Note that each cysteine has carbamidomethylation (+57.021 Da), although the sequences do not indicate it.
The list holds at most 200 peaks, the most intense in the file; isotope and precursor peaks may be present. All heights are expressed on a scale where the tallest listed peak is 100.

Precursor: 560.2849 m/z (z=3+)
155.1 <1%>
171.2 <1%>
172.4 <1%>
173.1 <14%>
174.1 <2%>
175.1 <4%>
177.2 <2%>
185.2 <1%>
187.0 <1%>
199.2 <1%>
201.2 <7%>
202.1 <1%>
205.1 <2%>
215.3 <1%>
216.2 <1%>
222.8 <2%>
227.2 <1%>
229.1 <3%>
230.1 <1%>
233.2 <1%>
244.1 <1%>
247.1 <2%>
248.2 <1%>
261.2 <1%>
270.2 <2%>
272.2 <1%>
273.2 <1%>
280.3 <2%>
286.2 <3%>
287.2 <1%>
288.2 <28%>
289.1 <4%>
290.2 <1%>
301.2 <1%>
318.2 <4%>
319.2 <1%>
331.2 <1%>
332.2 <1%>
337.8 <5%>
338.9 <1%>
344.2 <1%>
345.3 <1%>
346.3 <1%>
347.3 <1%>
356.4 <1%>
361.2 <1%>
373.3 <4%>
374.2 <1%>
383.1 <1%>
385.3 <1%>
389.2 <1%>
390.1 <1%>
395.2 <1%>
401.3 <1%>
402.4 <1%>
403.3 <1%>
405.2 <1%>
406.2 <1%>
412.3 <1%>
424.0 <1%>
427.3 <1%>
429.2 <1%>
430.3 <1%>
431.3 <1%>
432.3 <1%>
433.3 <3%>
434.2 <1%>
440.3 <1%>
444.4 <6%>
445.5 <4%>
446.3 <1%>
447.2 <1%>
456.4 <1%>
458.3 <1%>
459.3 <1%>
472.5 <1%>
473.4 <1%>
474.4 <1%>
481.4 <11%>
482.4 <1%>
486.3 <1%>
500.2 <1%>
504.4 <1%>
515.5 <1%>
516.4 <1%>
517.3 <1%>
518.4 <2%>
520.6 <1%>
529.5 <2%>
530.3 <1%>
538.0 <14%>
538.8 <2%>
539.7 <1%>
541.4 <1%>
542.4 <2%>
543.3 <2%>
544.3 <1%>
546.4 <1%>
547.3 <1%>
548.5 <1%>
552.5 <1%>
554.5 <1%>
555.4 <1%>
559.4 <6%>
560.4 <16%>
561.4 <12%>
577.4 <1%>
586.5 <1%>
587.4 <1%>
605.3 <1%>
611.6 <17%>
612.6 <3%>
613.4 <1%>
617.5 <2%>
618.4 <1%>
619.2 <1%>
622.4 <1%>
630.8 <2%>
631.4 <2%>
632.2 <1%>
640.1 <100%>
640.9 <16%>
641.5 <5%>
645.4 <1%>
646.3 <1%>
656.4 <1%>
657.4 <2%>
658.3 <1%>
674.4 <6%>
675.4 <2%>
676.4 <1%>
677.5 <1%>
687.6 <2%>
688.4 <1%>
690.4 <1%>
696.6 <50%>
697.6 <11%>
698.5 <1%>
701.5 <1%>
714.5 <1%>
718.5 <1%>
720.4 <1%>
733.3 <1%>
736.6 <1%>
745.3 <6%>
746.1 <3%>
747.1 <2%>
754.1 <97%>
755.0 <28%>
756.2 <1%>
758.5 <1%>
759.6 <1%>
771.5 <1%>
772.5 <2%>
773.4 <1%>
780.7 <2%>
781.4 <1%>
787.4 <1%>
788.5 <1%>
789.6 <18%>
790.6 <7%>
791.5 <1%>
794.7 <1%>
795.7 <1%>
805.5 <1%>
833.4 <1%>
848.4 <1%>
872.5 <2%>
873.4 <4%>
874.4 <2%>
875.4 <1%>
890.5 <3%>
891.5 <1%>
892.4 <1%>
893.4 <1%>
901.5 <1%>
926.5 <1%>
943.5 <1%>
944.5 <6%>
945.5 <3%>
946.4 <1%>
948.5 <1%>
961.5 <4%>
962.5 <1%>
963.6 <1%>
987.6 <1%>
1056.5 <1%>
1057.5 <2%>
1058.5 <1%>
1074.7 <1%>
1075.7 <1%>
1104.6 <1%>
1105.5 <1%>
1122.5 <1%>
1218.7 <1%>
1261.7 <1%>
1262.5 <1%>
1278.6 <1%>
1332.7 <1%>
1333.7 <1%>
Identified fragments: 175.1: y1+ +R, 444.4: y3+ +IR, 222.8: y3++, 674.4: y5+ +DD, 337.8: y5++, 961.5: y8+ +ATD, 481.4: y8++, 538.0: y9++ +L, 611.6: y10++ +F, 640.1: y11++ +G, 696.6: y12++ +I, 754.1: y13++ +D, 173.1: b2+ +TA, 288.2: b3+ +D, 542.4: y4-NH3+, 772.5: y6-NH3+, 873.4: y7-NH3+, 944.5: y8-NH3+, 687.6: y12-H2O++, 270.2: b3-H2O+, 373.3: a4+, 789.6: y14++ or b8+, 675.4: y5+ isotope, 773.4: y6-NH3+ isotope, 874.4: y7-NH3+ isotope, 945.5: y8-NH3+ isotope, 962.5: y8+ isotope
Putative peptide: TADIGFLATDDDIRR
Chance of being right: 99%
Modified residues: none
Elemental formula: C71H115N21O26
Calculated monoisotopic mass: 1677.8322 Da
Intensity explained: 59%
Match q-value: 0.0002
Precursor neutral mass: 1677.833 Da
Order taken from the database: T1-A2, A8-D10, I13-R14

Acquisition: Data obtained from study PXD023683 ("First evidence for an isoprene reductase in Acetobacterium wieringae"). Sample conditions: organism: enrichment culture (Acetobacterium wieringae and Comamonas sp.); material: cells; medium: H2/bicarbonate minimal medium; treatment: isoprene; time: 10 days. Enzyme used for proteolysis: trypsin. Instrument used: Orbitrap Fusion Lumos. Fragmentation used: HCD. Fragment tolerance: 0.5 m/z.